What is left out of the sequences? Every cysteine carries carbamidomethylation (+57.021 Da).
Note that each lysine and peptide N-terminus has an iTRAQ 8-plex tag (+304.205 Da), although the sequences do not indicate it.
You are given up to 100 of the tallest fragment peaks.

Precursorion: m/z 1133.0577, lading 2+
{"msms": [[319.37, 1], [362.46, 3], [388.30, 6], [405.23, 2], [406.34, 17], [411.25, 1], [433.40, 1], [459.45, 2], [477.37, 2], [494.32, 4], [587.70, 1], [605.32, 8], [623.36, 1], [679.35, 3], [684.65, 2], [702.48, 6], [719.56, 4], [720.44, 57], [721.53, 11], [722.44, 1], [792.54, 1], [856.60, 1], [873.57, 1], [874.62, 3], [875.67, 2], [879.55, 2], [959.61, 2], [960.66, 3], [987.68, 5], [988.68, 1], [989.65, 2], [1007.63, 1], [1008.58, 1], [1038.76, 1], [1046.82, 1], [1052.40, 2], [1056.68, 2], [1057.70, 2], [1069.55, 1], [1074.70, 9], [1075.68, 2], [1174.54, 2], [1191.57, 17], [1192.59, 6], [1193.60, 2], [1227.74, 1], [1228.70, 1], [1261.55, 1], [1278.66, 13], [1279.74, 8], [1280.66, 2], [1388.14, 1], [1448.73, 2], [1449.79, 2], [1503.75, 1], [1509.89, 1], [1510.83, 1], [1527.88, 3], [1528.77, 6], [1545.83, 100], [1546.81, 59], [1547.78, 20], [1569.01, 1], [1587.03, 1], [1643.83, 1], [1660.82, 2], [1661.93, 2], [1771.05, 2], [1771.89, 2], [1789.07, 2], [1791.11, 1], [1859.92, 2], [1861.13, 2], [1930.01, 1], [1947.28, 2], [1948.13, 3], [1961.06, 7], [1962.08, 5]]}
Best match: TAQDPGISPSQSLCAEGSR (0.99)
Matched intensity: 76%
Bonds covered: 9 of 18
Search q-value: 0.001
Measured neutral mass: 2264.101 Da
Order not fixed by the main ion series: P9-L13, C14-R19
Peak identities: y(15) = 1545.83, y(15) 13C = 1546.81, b(4) = 720.44, y(11) = 1191.57, b(1) = 406.34, y(12) = 1278.66, b(4) 13C = 721.53, b(8) = 1074.70, y(12) 13C = 1279.74, b(3) = 605.32, y(15)-NH3 = 1528.77, b(4)-H2O = 702.48, y(11) 13C = 1192.59, b(7) = 987.68, b(6) = 874.62, y(6) = 679.35, y(15)-H2O = 1527.88, b(8)-H2O = 1056.68, y(17) = 1789.07, b(8) 13C = 1075.68, y(16) 13C = 1661.93, y(14) = 1448.73, y(16) = 1660.82, a(7) = 959.61, b(2)-H2O = 459.45, b(6) 13C = 875.67, y(14) 13C = 1449.79, b(7) 13C = 988.68

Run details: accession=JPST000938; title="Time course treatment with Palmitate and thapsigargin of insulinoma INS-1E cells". Derived from Rattus rattus. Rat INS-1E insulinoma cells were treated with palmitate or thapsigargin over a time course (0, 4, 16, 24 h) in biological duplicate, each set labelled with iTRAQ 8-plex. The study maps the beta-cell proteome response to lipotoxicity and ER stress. Experimental condition: material: INS-1E insulinoma cells; strain: INS-1E. Digest: trypsin. The instrument was LTQ Orbitrap Velos, and the fragmentation method was CID. Fragment m/z values are accurate only to about 0.5.